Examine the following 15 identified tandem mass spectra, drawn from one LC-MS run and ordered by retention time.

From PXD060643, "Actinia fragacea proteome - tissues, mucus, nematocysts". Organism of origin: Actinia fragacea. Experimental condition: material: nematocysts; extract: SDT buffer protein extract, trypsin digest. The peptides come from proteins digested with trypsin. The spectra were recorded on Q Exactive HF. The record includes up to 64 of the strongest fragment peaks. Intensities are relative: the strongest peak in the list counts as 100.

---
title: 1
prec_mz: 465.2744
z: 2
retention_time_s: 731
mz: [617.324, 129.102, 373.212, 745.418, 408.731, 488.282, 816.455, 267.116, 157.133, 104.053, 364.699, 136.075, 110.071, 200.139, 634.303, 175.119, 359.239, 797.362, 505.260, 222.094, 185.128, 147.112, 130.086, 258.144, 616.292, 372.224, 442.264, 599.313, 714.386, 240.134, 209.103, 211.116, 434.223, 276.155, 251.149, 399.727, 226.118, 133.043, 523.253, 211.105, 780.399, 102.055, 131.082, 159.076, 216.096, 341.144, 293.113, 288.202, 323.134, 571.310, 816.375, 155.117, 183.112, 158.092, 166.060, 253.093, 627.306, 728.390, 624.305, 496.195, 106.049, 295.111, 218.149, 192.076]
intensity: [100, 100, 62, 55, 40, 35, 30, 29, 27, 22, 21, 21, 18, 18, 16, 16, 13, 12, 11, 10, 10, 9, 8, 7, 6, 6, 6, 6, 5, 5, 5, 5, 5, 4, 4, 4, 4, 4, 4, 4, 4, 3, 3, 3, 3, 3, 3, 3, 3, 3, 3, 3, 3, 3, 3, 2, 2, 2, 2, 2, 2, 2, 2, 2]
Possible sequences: {"LAKEEALR": 0.99}
Modified residues: none
Precursor mass error: +0.1 ppm
Backbone bonds with an ion: 7 of 7
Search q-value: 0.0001
Protein match: Myosin heavy chain, striated muscle-like isoform X1 (LOC116299520, A0A6P8IE54)
Peak annotations: 617.32 y_5+; 373.21 y_6++; 745.42 y_6+; 408.73 y_7++; 488.28 y_4+; 816.46 y_7+; 157.13 a_2+; 364.70 y_6-NH3++; 200.14 int AK; 175.12 y_1+; 359.24 y_3+; 185.13 b_2+; 258.14 int KE; 442.26 b_4+; 599.31 y_5-H2O+; 240.13 int KE-H2O; 399.73 y_7-H2O++; 102.06 imm(E); 288.20 y_2+; 571.31 b_5+; 158.09 y_1-NH3+; 728.39 y_6-NH3+
Probable second peptide in the scan: MYEAGTEK [z=2] - 147.11 y_1+; 276.16 y_2+; 295.11 b_2+; 434.22 y_4+; 505.26 y_5+; 634.30 y_6+; 797.36 y_7+

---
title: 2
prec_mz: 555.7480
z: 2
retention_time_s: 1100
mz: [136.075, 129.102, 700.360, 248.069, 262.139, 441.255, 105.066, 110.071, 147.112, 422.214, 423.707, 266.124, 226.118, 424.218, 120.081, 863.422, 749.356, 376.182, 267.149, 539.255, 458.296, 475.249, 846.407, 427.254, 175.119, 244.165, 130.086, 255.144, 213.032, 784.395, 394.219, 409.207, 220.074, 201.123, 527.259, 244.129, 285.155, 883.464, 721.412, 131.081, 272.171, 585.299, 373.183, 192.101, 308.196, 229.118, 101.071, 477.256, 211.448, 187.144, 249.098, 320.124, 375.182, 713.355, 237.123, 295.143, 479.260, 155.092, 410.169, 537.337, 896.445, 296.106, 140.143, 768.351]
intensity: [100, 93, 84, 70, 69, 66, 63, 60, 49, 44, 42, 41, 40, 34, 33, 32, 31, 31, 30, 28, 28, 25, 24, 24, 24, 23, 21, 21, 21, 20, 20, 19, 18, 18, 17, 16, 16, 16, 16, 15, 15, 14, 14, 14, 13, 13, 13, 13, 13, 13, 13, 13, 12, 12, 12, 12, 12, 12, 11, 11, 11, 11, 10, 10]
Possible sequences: {"SC(+57.02)YPQVNDK": 0.99}
Modified residues: carbamidomethylation on C2
Precursor mass error: +0.3 ppm
Backbone bonds with an ion: 6 of 8
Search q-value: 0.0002
Protein match: Uncharacterized protein LOC116303283 isoform X1 (LOC116303283, A0A6P8IP50)
Peak annotations: 136.08 imm(Y); 129.10 y_1-H2O+; 700.36 y_6+; 248.07 b_2+; 262.14 y_2+; 147.11 y_1+; 863.42 y_7+; 376.18 y_3+; 475.25 y_4+; 130.09 y_1-NH3+; 220.07 a_2+; 244.13 y_2-H2O+; 585.30 y_5-H2O+; 101.07 imm(Q)

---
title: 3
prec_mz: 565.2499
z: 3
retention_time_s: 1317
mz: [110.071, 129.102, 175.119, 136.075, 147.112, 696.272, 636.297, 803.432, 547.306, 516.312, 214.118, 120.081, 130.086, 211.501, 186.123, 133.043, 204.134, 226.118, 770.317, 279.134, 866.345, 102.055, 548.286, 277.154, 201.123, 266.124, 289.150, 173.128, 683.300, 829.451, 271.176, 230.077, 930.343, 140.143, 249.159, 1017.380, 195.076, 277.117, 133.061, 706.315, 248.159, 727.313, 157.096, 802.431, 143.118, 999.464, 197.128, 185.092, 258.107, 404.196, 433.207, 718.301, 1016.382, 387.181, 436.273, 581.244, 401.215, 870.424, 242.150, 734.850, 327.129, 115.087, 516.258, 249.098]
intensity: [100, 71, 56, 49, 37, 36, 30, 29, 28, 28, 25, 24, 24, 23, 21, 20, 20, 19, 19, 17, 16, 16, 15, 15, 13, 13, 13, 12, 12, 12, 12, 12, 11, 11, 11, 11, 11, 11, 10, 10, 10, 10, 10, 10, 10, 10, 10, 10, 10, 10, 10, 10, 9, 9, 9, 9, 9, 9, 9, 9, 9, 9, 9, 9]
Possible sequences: {"HQEWDPQHPDNYK": 0.99}
Modified residues: none
Precursor mass error: -0.1 ppm
Backbone bonds with an ion: 6 of 12
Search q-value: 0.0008
Protein match: Calpain-5-like (LOC116301588, A0A6P8IIL7)
Peak annotations: 110.07 imm(H); 129.10 y_1-H2O+; 136.08 imm(Y); 147.11 y_1+; 696.27 b_5+; 636.30 y_5+; 130.09 y_1-NH3+; 102.06 imm(E); 266.12 b_2+; 387.18 y_6++; 581.24 b_4+; 327.13 int PDN; 249.10 b_2-NH3+

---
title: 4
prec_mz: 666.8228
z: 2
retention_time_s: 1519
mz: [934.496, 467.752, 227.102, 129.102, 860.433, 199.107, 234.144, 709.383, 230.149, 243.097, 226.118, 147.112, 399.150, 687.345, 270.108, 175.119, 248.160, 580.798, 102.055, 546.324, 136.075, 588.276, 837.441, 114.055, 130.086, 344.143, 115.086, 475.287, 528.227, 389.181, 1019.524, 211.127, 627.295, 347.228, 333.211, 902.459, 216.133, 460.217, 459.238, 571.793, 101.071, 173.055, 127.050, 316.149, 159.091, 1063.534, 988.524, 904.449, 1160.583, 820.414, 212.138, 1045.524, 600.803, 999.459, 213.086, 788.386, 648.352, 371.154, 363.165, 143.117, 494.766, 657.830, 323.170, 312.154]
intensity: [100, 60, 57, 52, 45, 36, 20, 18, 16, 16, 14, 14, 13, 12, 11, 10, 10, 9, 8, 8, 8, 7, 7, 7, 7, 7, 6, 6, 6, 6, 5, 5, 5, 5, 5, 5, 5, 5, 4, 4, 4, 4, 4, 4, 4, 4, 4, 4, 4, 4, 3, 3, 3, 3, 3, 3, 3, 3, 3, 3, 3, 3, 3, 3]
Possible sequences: {"GDPEPQYAQVTK": 0.99}
Modified residues: none
Precursor mass error: -3.5 ppm
Backbone bonds with an ion: 10 of 11
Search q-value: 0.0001
Protein match: Tight junction protein ZO-1-like isoform X1 (LOC116307187, A0A6P8J083)
Peak annotations: 934.50 y_8+; 467.75 y_8++; 227.10 int PE; 129.10 y_1-H2O+; 199.11 int PE-CO; 709.38 y_6+; 230.15 y_2-H2O+; 226.12 int PQ; 147.11 y_1+; 399.15 b_4+; 687.35 int PQYAQV; 270.11 b_3+; 248.16 y_2+; 580.80 y_10++; 102.06 imm(E); 546.32 y_5+; 136.08 imm(Y); 588.28 int PQYAQ; 837.44 y_7+; 130.09 y_1-NH3+; 475.29 y_4+; 389.18 int PQY; 347.23 y_3+; 460.22 int PQYA; 459.24 y_8-NH3++; 571.79 y_10-H2O++; 101.07 imm(Q); 173.06 b_2+; 1063.53 y_9+; 1160.58 y_10+; 820.41 y_7-NH3+; 1045.52 y_9-H2O+; 213.09 int DP; 371.15 a_4+; 363.17 int QYA

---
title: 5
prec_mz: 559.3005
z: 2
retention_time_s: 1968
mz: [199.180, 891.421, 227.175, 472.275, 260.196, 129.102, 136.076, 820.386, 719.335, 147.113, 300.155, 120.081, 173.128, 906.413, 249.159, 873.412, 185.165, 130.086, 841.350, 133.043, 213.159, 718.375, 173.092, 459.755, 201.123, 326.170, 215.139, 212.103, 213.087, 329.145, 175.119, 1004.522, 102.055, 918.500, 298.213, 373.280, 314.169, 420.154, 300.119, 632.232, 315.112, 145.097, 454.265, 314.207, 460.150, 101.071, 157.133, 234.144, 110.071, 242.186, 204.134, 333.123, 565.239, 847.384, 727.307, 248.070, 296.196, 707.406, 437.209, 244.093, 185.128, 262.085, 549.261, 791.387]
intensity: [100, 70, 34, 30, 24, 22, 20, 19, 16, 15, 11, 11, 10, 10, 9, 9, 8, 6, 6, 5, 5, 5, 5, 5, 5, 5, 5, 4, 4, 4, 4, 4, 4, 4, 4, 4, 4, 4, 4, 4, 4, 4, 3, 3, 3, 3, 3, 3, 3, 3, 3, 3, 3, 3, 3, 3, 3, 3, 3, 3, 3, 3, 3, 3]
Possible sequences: {"LIATC(+57.02)SPDLK": 0.99}
Modified residues: carbamidomethylation on C5
Precursor mass error: +1.4 ppm
Backbone bonds with an ion: 6 of 9
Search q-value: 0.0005
Peak annotations: 199.18 a_2+; 891.42 y_8+; 227.18 b_2+; 472.28 y_4+; 260.20 y_2+; 129.10 y_1-H2O+; 820.39 y_7+; 719.34 y_6+; 147.11 y_1+; 873.41 y_8-H2O+; 130.09 y_1-NH3+; 133.04 imm(C(cam)); 173.09 int AT; 326.17 int PDL; 213.09 int PD; 298.21 b_3+; 420.15 int ATC(+57.02)S; 300.12 int SPD; 315.11 int ATC(+57.02)-H2O; 145.10 int AT-CO; 454.27 y_4-H2O+; 460.15 int C(+57.02)SPD; 157.13 int IA-CO; 242.19 y_2-H2O+; 333.12 int ATC(+57.02); 248.07 int C(+57.02)S; 437.21 y_8-H2O++; 185.13 int IA; 262.09 int TC(+57.02)

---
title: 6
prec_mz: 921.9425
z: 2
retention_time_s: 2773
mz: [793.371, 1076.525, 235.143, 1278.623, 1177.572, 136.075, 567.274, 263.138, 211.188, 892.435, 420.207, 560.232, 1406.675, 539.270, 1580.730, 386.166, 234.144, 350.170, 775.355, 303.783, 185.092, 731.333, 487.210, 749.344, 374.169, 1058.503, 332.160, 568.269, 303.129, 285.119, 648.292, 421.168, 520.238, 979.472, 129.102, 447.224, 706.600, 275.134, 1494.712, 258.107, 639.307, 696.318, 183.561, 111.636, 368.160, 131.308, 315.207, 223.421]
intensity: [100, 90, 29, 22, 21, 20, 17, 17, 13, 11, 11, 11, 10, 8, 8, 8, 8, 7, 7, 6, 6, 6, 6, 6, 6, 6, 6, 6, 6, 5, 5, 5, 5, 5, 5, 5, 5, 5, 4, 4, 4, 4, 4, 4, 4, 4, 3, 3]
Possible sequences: {"VYSSGATTPSVPEFGESK": 0.99}
Modified residues: none
Precursor mass error: +1.2 ppm
Backbone bonds with an ion: 13 of 17
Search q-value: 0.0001
Protein match: Protein transport protein Sec31A (LOC116289901, A0A6P8HC51)
Peak annotations: 793.37 y_7+; 1076.53 y_10+; 235.14 a_2+; 1278.62 y_12+; 1177.57 y_11+; 136.08 imm(Y); 567.27 y_5+; 263.14 b_2+; 892.44 y_8+; 420.21 y_4+; 560.23 int PEFGE; 1406.68 y_14+; 1580.73 y_16+; 234.14 y_2+; 350.17 b_3+; 775.36 y_7-H2O+; 185.09 int PS; 749.34 b_8-H2O+; 374.17 int PEF; 1058.50 y_10-H2O+; 332.16 b_3-H2O+; 303.13 int SSGA; 648.29 b_7-H2O+; 421.17 int FGES; 979.47 y_9+; 129.10 y_1-H2O+; 696.32 y_6+

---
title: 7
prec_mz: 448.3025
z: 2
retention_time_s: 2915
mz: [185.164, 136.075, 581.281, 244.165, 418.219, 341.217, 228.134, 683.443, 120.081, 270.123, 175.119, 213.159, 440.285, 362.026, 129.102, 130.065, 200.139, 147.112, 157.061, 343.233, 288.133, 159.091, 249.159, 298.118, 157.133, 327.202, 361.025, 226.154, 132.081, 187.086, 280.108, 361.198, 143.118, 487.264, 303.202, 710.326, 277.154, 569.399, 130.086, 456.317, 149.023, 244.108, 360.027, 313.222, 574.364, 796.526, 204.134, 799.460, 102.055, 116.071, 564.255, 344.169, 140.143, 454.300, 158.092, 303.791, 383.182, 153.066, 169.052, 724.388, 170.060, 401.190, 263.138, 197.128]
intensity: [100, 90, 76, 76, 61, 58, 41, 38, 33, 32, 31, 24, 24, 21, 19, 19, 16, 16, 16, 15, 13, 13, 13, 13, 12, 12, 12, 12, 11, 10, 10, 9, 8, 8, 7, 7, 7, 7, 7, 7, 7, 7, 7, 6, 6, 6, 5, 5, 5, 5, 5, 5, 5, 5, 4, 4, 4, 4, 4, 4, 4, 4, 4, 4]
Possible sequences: {"VINILVPK": 0.99}
Modified residues: none
Precursor mass error: +0.2 ppm
Backbone bonds with an ion: 7 of 7
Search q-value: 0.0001
Protein match: PAN2-PAN3 deadenylation complex catalytic subunit PAN2 (LOC116298623, A0A6P8I525)
Peak annotations: 185.16 a_2+; 244.17 y_2+; 341.22 int INI; 683.44 y_6+; 213.16 b_2+; 440.29 b_4+; 129.10 y_1-H2O+; 147.11 y_1+; 343.23 y_3+; 327.20 b_3+; 226.15 y_2-H2O+; 569.40 y_5+; 130.09 y_1-NH3+; 456.32 y_4+; 796.53 y_7+; 454.30 int INIL

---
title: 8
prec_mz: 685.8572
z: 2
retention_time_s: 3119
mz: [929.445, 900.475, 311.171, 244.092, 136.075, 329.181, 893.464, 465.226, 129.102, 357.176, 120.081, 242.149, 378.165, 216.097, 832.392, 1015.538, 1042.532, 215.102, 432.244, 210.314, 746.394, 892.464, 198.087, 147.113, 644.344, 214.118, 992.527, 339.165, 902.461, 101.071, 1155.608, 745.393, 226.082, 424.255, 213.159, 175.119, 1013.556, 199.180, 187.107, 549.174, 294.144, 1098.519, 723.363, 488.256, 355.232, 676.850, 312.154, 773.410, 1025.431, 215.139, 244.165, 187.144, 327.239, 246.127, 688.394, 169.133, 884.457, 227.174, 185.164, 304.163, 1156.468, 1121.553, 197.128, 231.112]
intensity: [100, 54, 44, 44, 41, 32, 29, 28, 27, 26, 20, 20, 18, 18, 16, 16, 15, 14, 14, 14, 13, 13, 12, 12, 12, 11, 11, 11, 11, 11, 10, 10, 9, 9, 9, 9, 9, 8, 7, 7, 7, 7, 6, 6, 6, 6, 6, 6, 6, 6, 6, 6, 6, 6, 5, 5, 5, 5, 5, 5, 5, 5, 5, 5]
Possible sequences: {"QSILPPGEWTSR": 0.90}
Modified residues: none
Precursor mass error: +0.6 ppm
Backbone bonds with an ion: 5 of 11
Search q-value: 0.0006
Protein match: AP-2 complex subunit alpha (LOC116302853, A0A6P8IMR0)
Peak annotations: 929.45 y_8+; 311.17 b_3-H2O+; 329.18 b_3+; 465.23 y_8++; 216.10 b_2+; 832.39 y_7+; 1042.53 y_9+; 198.09 b_2-H2O+; 101.07 a_1+; 1155.61 y_10+; 424.26 b_4-H2O+; 175.12 y_1+; 676.85 precursor-H2O++; 312.15 b_3-NH3+

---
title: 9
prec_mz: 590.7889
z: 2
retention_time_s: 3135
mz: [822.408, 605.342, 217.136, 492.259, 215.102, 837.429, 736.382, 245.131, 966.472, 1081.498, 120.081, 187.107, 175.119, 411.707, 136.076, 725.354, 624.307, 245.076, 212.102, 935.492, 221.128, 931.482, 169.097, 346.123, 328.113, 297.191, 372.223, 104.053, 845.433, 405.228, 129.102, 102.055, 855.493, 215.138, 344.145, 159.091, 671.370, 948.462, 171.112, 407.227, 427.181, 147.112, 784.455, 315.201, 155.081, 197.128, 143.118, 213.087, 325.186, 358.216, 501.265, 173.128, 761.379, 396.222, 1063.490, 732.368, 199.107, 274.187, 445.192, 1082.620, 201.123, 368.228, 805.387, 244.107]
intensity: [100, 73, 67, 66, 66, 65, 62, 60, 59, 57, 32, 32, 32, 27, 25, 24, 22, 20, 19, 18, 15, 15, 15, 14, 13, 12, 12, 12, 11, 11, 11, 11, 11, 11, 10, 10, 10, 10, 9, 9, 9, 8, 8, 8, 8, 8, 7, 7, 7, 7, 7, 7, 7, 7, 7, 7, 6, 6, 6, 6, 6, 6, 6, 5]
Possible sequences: {"VDETMLSMVR": 0.99}
Modified residues: none
Precursor mass error: +0.4 ppm
Backbone bonds with an ion: 9 of 9
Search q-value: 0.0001
Protein match: Lethal(2) giant larvae protein homolog 1-like isoform X1 (LOC116296285, A0A6P8I5D4)
Peak annotations: 605.34 y_5+; 217.14 int ML-CO; 492.26 y_4+; 215.10 b_2+; 837.43 y_7+; 736.38 y_6+; 245.13 int ML; 966.47 y_8+; 1081.50 y_9+; 187.11 a_2+; 175.12 y_1+; 245.08 int DE; 346.12 int DET; 328.11 int DET-H2O; 104.05 imm(M); 405.23 y_3+; 102.06 imm(E); 344.15 b_3+; 948.46 y_8-H2O+; 427.18 b_4-H2O+; 173.13 int LS-CO; 1063.49 y_9-H2O+; 274.19 y_2+; 445.19 b_4+; 201.12 int LS

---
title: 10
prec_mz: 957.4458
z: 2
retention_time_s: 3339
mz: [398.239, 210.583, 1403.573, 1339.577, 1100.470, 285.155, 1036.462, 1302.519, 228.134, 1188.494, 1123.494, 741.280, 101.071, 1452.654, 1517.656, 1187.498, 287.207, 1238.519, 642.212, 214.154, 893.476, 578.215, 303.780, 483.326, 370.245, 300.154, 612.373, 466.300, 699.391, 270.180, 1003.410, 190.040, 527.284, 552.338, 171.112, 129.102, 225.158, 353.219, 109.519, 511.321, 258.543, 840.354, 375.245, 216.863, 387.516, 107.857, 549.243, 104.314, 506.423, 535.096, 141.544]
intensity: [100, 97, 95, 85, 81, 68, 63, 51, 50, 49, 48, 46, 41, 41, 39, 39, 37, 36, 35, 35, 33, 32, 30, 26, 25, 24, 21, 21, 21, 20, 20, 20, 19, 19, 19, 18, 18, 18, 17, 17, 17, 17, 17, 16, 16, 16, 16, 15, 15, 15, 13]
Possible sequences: {"IGVQITDSPYVVC(+57.02)C(+57.02)M(+15.99)R": 0.99}
Modified residues: carbamidomethylation on C13, carbamidomethylation on C14 and oxidation on M15
Precursor mass error: -3.9 ppm
Backbone bonds with an ion: 11 of 15
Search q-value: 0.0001
Protein match: phosphoenolpyruvate carboxykinase (GTP) (LOC116303070, A0A6P8IMW7)
Peak annotations: 398.24 b_4+; 1403.57 y_11+; 1339.58 y_11-CH4SO+; 1100.47 y_8+; 285.16 int GVQ; 1036.46 y_8-CH4SO+; 1302.52 y_10+; 1188.49 y_9+ isotope; 1123.49 y_9-CH4SO+; 741.28 y_5+; 101.07 imm(Q); 1452.65 y_12-CH4SO+; 1187.50 y_9+; 1238.52 y_10-CH4SO+; 642.21 y_4+; 893.48 b_9-H2O+; 578.22 y_4-CH4SO+; 483.33 a_5+; 370.25 a_4+; 612.37 b_6+; 270.18 b_3+; 1003.41 y_7+; 171.11 b_2+; 511.32 b_5+; 840.35 y_6+

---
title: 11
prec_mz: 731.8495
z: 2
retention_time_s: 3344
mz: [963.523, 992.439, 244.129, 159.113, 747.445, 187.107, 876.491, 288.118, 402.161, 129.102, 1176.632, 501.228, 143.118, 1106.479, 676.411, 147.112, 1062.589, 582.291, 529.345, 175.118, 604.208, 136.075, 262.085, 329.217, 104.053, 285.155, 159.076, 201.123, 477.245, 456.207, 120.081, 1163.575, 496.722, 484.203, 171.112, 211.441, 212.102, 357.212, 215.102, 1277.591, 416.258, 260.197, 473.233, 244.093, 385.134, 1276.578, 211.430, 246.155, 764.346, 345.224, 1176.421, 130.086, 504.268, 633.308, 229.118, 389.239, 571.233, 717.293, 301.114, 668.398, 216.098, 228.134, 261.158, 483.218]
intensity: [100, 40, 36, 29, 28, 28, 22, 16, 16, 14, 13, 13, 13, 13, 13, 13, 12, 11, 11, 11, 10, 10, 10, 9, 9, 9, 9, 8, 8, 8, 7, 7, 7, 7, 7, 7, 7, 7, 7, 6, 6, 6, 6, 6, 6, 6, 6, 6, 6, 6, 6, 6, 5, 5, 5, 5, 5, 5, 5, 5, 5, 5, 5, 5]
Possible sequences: {"SVGLNPMMEDIEK": 0.99}
Modified residues: none
Precursor mass error: +0.1 ppm
Backbone bonds with an ion: 9 of 12
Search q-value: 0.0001
Protein match: Myosin light chain 3, skeletal muscle isoform-like (LOC116306322, A0A6P8IYH4)
Peak annotations: 992.44 y_8+; 244.13 b_3+; 159.11 a_2+; 187.11 b_2+; 129.10 y_1-H2O+; 1106.48 y_9+; 147.11 y_1+; 604.21 int PMMED; 329.22 a_4+; 104.05 imm(M); 285.16 int GLN; 496.72 y_8++; 357.21 b_4+; 1277.59 y_11+ isotope; 1276.58 y_11+; 764.35 y_6+; 130.09 y_1-NH3+; 504.27 y_4+; 633.31 y_5+; 389.24 y_3+; 717.29 int PMMEDI

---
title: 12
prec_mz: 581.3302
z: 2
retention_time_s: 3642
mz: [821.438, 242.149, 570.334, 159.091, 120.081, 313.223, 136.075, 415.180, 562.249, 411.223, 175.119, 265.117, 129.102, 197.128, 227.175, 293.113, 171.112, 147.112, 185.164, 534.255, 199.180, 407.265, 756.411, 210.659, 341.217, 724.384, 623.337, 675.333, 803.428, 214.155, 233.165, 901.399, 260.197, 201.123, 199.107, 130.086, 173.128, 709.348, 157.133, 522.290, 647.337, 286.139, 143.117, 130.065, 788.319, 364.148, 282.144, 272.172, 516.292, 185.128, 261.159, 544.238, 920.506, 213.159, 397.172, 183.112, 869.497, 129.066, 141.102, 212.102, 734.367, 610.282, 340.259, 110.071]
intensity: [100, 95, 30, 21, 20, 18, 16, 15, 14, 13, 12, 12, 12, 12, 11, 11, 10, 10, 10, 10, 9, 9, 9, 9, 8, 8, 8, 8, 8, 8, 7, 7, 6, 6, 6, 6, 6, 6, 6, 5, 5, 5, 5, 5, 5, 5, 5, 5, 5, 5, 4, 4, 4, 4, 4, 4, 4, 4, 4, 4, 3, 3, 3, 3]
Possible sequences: {"AGLVPTTDFLK": 0.99}
Modified residues: none
Precursor mass error: +1.5 ppm
Backbone bonds with an ion: 9 of 10
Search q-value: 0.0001
Protein match: Aminopeptidase (LOC116307796, A0A6P8J852)
Peak annotations: 821.44 y_7+; 242.15 b_3+; 120.08 imm(F); 313.22 a_4+; 415.18 int PTTD; 562.25 int PTTDF; 411.22 y_7++; 129.10 y_1-H2O+; 197.13 int VP; 171.11 int GL; 147.11 y_1+; 185.16 int LV-CO; 407.27 y_3+; 341.22 b_4+; 724.38 y_6+; 623.34 y_5+; 675.33 int PTTDFL; 803.43 y_7-H2O+; 214.16 a_3+; 233.17 int FL-CO; 260.20 y_2+; 199.11 int PT; 130.09 y_1-NH3+; 522.29 y_4+; 143.12 int GL-CO; 364.15 int TDF; 261.16 int FL; 920.51 y_8+; 213.16 int LV; 129.07 b_2+

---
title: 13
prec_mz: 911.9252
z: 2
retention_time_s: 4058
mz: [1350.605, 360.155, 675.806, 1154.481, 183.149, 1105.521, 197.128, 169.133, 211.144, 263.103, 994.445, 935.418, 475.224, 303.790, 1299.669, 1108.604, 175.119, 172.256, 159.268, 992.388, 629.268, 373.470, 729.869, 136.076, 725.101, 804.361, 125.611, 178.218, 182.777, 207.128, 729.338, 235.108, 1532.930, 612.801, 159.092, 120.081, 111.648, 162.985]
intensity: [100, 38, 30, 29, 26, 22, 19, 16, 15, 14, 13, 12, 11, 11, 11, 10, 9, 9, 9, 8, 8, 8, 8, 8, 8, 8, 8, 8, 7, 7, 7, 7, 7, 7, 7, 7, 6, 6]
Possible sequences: {"DFPIPVC(+57.02)DENGQYLR": 0.90}
Modified residues: carbamidomethylation on C7
Precursor mass error: +0.1 ppm
Backbone bonds with an ion: 6 of 14
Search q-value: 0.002
Protein match: Uncharacterized protein LOC116307005 (LOC116307005, A0A6P8J4T9)
Peak annotations: 1350.61 y_11+; 360.16 b_3+; 675.81 y_11++; 1154.48 y_9+; 183.15 int PI-CO; 197.13 int PV; 169.13 int PV-CO; 211.14 int PI; 263.10 b_2+; 994.45 y_8+; 175.12 y_1+; 136.08 imm(Y); 235.11 a_2+; 120.08 imm(F)

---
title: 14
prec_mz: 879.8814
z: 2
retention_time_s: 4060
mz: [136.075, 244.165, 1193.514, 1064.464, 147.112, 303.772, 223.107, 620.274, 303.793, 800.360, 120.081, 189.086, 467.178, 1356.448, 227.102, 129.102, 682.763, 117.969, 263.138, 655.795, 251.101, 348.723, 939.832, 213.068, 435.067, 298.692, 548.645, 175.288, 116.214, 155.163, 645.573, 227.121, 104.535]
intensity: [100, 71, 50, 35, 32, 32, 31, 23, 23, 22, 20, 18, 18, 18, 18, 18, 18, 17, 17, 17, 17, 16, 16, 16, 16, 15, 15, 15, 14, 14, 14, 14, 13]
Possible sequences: {"YSTDVETYYMFDPK": 0.99}
Modified residues: none
Precursor mass error: -0.7 ppm
Backbone bonds with an ion: 7 of 13
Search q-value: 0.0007
Protein match: VWFA domain-containing protein (LOC116307829, A0A6P8J883)
Peak annotations: 136.08 imm(Y); 244.17 y_2+; 1193.51 y_9+; 1064.46 y_8+; 147.11 y_1+; 223.11 a_2+; 620.27 y_5-NH3+; 800.36 y_6+; 120.08 imm(F); 189.09 int ST; 467.18 b_4+; 129.10 y_1-H2O+; 251.10 b_2+

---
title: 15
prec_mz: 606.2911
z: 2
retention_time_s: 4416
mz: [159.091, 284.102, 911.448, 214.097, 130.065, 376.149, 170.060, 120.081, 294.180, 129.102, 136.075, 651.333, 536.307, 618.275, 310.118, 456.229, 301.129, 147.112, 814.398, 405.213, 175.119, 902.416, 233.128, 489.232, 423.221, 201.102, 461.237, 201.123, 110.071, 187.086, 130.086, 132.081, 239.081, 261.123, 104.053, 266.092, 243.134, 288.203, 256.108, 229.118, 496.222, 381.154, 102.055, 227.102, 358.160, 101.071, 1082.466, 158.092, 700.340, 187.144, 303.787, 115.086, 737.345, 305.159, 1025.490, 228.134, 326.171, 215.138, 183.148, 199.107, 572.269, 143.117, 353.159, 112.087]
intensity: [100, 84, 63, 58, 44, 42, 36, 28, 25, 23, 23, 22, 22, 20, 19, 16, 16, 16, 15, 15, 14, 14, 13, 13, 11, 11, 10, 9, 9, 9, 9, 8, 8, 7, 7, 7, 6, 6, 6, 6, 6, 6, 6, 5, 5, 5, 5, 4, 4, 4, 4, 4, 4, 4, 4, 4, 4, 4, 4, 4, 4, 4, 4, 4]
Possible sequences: {"WNPYDIEFK": 0.99}
Modified residues: none
Precursor mass error: +1.5 ppm
Backbone bonds with an ion: 8 of 8
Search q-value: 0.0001
Peak annotations: 159.09 imm(W); 284.10 b_2-NH3+; 911.45 y_7+; 376.15 int PYD; 120.08 imm(F); 294.18 y_2+; 129.10 y_1-H2O+; 136.08 imm(Y); 651.33 y_5+; 536.31 y_4+; 618.28 int PYDIE; 456.23 y_7++; 301.13 b_2+; 147.11 y_1+; 814.40 y_6+; 405.21 y_3-H2O+; 233.13 int PY-CO; 489.23 int PYDI; 423.22 y_3+; 201.12 int DI-CO; 130.09 y_1-NH3+; 261.12 int PY; 243.13 int IE; 229.12 int DI; 381.15 b_3-NH3+; 102.06 imm(E); 358.16 int DIE; 1025.49 y_8+; 326.17 y_5++; 215.14 int IE-CO